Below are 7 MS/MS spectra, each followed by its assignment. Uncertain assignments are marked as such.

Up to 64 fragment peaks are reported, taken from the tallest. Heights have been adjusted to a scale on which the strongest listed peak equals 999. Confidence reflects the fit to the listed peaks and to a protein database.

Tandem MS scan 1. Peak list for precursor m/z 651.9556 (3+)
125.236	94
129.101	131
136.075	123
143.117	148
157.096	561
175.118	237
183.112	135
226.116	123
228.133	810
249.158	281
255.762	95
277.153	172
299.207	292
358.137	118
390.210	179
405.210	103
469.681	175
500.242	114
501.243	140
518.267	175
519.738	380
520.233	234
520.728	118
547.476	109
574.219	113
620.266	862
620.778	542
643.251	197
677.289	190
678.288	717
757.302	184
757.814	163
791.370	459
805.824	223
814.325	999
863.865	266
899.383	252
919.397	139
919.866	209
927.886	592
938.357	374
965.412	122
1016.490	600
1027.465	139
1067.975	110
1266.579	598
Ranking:
1. VGAVNC[Carbamidomethyl]AEDPQLC[Carbamidomethyl]QSQR with a sodium ion in place of a proton (+21.982 Da) (unlocalised), fairly confident, 90%
Protein's organism: Caenorhabditis elegans
Ion assignments: a_2+ = 129.101 | b_2+ = 157.096 | y_1+ = 175.118 | int PQ = 226.116 | b_3+ = 228.133 | y_3+ = 390.210 | y_8-NH3++ = 500.242 | y_4-NH3+ = 501.243 | y_4+ = 518.267 | y_11++ = 677.289 | y_5+ = 678.288 | y_12++ = 757.302 | y_6+ = 791.370 | y_13-NH3++ = 805.824 | y_13++ = 814.325 | y_14++ = 863.865 | y_15++ = 899.383 | y_16++ = 927.886 | b_9+ = 938.357 | y_8+ = 1016.490

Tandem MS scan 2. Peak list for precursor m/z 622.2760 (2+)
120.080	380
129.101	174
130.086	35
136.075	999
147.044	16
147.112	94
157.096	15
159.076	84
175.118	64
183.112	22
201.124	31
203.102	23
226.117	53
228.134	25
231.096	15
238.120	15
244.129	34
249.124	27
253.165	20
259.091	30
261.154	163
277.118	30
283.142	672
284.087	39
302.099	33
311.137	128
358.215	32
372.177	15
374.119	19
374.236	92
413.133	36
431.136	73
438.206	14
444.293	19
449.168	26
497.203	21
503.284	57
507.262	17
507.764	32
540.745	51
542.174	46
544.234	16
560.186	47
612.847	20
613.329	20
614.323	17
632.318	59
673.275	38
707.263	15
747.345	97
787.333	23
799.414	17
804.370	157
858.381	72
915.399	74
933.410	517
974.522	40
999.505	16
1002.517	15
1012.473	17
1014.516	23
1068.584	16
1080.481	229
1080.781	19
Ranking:
1. YFE[Carbamidomethyl]DEELNK, tentative, 40%
2. YFED[Carbamidomethyl]EELNK, doubtful, 35%
Ion assignments, assuming the first: immonium F = 120.080 | y_1-H2O+ = 129.101 | y_1-NH3+ = 130.086 | immonium Y = 136.075 | y_1+ = 147.112 | int LN = 228.134 | int EE-CO = 231.096 | y_2-NH3+ = 244.129 | int EE = 259.091 | y_2+ = 261.154 | a_2+ = 283.142 | b_2+ = 311.137 | int EEL = 372.177 | int DEE = 374.119 | y_3+ = 374.236 | int E[Carbamidomethyl]DE = 431.136 | b_3+ = 497.203 | y_4+ = 503.284 | y_8++ = 540.745 | y_5-H2O+ = 614.323 | y_5+ = 632.318 | y_6+ = 747.345 | y_7-H2O+ = 915.399 | y_7+ = 933.410 | y_8+ = 1080.481

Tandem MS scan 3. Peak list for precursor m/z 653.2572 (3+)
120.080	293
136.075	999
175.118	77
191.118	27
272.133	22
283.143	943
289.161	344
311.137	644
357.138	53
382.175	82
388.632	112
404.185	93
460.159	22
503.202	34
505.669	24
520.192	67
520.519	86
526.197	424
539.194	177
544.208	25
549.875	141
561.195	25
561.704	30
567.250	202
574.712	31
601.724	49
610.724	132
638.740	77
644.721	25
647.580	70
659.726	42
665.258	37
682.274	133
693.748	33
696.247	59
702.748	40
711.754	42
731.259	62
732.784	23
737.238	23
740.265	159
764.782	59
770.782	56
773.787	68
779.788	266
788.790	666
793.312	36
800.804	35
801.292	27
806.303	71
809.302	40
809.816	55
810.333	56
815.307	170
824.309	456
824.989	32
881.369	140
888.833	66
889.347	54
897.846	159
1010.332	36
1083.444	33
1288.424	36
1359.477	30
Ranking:
1. YFAPGSDVSDAQDYDGGR with a potassium ion in place of a proton (+37.956 Da); the site is not settled, fairly confident, 90%
Protein's organism: Caenorhabditis elegans
Ion assignments: immonium F = 120.080 | immonium Y = 136.075 | y_1+ = 175.118 | y_3-NH3+ = 272.133 | a_2+ = 283.143 | y_3+ = 289.161 | b_2+ = 311.137 | int PGSD = 357.138 | b_3+ = 382.175 | y_4+ = 404.185 | y_15+++ = 526.197 | y_16+++ = 549.875 | y_10++ = 561.195 | y_5+ = 567.250 | y_11-H2O++ = 601.724 | y_11++ = 610.724 | parent-NH3+++ = 647.580 | y_12-NH3++ = 659.726 | y_6-NH3+ = 665.258 | y_6+ = 682.274 | y_13-H2O++ = 702.748 | y_13++ = 711.754 | y_14-H2O++ = 731.259 | y_14++ = 740.265 | y_15-H2O++ = 779.788 | y_15++ = 788.790 | y_7-NH3+ = 793.312 | y_7+ = 810.333 | y_16-H2O++ = 815.307 | y_16++ = 824.309 | y_8+ = 881.369 | y_17-H2O++ = 888.833 | y_17-NH3++ = 889.347 | y_17++ = 897.846

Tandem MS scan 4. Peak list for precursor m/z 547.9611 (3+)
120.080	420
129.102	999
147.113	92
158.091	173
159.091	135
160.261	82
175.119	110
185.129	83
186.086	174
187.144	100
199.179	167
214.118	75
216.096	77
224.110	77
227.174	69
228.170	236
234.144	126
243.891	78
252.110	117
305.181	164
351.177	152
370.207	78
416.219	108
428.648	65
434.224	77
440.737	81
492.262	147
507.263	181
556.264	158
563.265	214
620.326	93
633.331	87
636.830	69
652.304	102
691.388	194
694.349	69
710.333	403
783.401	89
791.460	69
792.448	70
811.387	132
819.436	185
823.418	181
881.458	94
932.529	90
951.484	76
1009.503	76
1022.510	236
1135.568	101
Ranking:
1. [Carbamidomethyl]-VVNHIAQLFEEASK, doubtful, 35%
Ion assignments: immonium F = 120.080 | a_1+ = 129.102 | y_1+ = 147.113 | int IA = 185.129 | int VN = 214.118 | a_2+ = 228.170 | y_2+ = 234.144 | int NH = 252.110 | y_3+ = 305.181 | int VNH = 351.177 | b_3+ = 370.207 | y_4+ = 434.224 | b_4+ = 507.263 | y_5+ = 563.265 | y_11++ = 636.830 | b_6+ = 691.388 | y_6+ = 710.333 | y_7+ = 823.418 | b_8+ = 932.529 | y_8+ = 951.484 | y_9+ = 1022.510

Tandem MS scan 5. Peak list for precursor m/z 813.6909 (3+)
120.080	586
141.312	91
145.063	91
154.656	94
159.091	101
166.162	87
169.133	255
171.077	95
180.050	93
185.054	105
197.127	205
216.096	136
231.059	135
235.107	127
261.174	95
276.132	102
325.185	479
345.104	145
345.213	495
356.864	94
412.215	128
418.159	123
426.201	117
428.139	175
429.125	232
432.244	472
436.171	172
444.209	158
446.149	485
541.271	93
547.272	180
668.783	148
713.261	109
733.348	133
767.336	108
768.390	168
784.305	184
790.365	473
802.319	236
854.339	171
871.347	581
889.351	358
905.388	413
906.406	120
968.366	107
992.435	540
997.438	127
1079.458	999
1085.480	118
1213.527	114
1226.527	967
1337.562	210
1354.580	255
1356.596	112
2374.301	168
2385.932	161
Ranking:
1. N[Deamidated]DNTPSTASPVQFSSDGWDSPTK, fairly confident, 95%
Modified residues: deamidation on N1 | Formula: C103H151N27O42 | Calculated monoisotopic mass: 2438.0510 Da | Mass error: -0.0 ppm | Protein's organism: Caenorhabditis elegans
Ion assignments: immonium F = 120.080 | immonium W = 159.091 | int PV-CO = 169.133 | int PV = 197.127 | int NT = 216.096 | b_2+ = 231.059 | int FS = 235.107 | int QF = 276.132 | int PVQ = 325.185 | b_3+ = 345.104 | y_3+ = 345.213 | int SPVQ = 412.215 | b_4-H2O+ = 428.139 | b_4-NH3+ = 429.125 | y_4+ = 432.244 | int PSTAS = 444.209 | b_4+ = 446.149 | y_5+ = 547.272 | y_12-H2O++ = 668.783 | b_7-H2O+ = 713.261 | y_6+ = 733.348 | y_14-NH3++ = 767.336 | b_8-H2O+ = 784.305 | y_7+ = 790.365 | b_8+ = 802.319 | b_9-H2O+ = 871.347 | b_9+ = 889.351 | y_8+ = 905.388 | y_9+ = 992.435 | y_10+ = 1079.458 | b_11+ = 1085.480 | b_12+ = 1213.527 | y_11+ = 1226.527 | y_12-NH3+ = 1337.562 | y_12+ = 1354.580

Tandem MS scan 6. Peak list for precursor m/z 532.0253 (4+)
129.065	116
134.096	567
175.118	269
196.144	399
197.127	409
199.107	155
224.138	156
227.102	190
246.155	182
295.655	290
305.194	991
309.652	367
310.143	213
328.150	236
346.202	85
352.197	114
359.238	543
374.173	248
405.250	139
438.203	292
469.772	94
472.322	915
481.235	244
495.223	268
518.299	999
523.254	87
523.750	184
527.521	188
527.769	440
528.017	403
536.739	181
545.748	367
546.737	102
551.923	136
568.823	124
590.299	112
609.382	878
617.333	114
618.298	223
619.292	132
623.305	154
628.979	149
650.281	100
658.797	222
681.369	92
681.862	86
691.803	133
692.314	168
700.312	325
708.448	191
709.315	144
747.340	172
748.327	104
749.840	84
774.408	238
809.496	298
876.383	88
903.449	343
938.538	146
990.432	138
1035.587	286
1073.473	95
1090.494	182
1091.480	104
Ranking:
1. QIQEHE[Dehydrated]QNTPETVHLIAR, tentative, 40%
2. QIQE[Dehydrated]HEQNTPETVHLIAR, tentative, 40%
Ion assignments, assuming the first: y_1+ = 175.118 | int TP = 199.107 | b_2-H2O+ = 224.138 | int PE = 227.102 | y_2+ = 246.155 | y_5++ = 305.194 | b_5-H2O++ = 309.652 | b_5-NH3++ = 310.143 | int TPE = 328.150 | b_3-H2O+ = 352.197 | y_3+ = 359.238 | b_6++ = 374.173 | y_7++ = 405.250 | b_7++ = 438.203 | y_8++ = 469.772 | y_4+ = 472.322 | b_4-H2O+ = 481.235 | b_8++ = 495.223 | y_9++ = 518.299 | parent-H2O++++ = 527.521 | parent-NH3++++ = 527.769 | parent-NH3++++ iso1 = 528.017 | b_9-H2O++ = 536.739 | b_9++ = 545.748 | b_14+++ = 551.923 | y_10++ = 568.823 | y_5+ = 609.382 | y_11-NH3++ = 617.333 | b_5-H2O+ = 618.298 | b_11-NH3++ = 650.281 | b_11++ = 658.797 | b_12-H2O++ = 700.312 | y_6+ = 708.448 | b_12++ = 709.315 | b_6+ = 747.340 | b_13-H2O++ = 749.840 | y_7+ = 809.496 | y_8+ = 938.538 | y_9+ = 1035.587 | b_9+ = 1090.494

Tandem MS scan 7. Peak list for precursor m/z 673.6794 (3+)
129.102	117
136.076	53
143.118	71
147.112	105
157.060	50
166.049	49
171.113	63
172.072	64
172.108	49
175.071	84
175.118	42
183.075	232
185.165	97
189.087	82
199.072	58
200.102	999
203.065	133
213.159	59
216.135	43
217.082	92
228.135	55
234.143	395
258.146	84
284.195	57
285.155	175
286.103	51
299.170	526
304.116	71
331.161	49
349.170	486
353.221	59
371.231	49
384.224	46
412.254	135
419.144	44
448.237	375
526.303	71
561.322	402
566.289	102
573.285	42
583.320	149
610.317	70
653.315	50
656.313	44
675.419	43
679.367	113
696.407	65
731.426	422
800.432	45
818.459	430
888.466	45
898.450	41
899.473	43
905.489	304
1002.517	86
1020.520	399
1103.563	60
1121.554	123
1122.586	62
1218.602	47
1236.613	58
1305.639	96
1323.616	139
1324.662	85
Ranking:
1. AQVLNGLSDTN[Deamidated]SSGLLVDSK, confident, 99%
Modified residues: deamidation on N11 | Formula: C84H143N23O34 | Calculated monoisotopic mass: 2018.0168 Da | Mass error: -0.2 ppm | Protein's organism: Caenorhabditis elegans
Ion assignments: y_1-H2O+ = 129.102 | int GL-CO = 143.118 | y_1+ = 147.112 | int SS-H2O = 157.060 | int GL = 171.113 | int NG = 172.072 | a_2+ = 172.108 | int SS = 175.071 | b_2-NH3+ = 183.075 | int VL-CO = 185.165 | int DT-CO = 189.087 | int DT-H2O = 199.072 | b_2+ = 200.102 | int SD = 203.065 | int VL = 213.159 | y_2-H2O+ = 216.135 | int DT = 217.082 | int QV = 228.135 | y_2+ = 234.143 | int GLS = 258.146 | int GLL = 284.195 | int LNG = 285.155 | b_3+ = 299.170 | y_3-H2O+ = 331.161 | y_3+ = 349.170 | int VLNG = 384.224 | b_4+ = 412.254 | y_4+ = 448.237 | b_5+ = 526.303 | y_5+ = 561.322 | b_6-NH3+ = 566.289 | b_6+ = 583.320 | y_13-H2O++ = 653.315 | b_7-NH3+ = 679.367 | b_7+ = 696.407 | y_7+ = 731.426 | y_8+ = 818.459 | y_9-NH3+ = 888.466 | b_9+ = 898.450 | y_9+ = 905.489 | y_10-H2O+ = 1002.517 | y_10+ = 1020.520 | y_11-H2O+ = 1103.563 | y_11+ = 1121.554 | y_13+ = 1323.616

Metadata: The sample under study is from Caenorhabditis elegans. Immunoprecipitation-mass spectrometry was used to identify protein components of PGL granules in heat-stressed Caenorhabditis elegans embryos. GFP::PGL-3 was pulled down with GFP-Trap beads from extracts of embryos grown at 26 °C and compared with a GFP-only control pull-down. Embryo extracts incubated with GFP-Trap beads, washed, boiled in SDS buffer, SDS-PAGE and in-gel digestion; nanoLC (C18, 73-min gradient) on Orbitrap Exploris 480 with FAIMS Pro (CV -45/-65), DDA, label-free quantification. Sample details: material: embryos; treatment: heat stress (26 °C); extract: GFP-Trap immunoprecipitation. For digestion, trypsin was used. Instrument: Orbitrap Exploris 480 (fragmentation by HCD).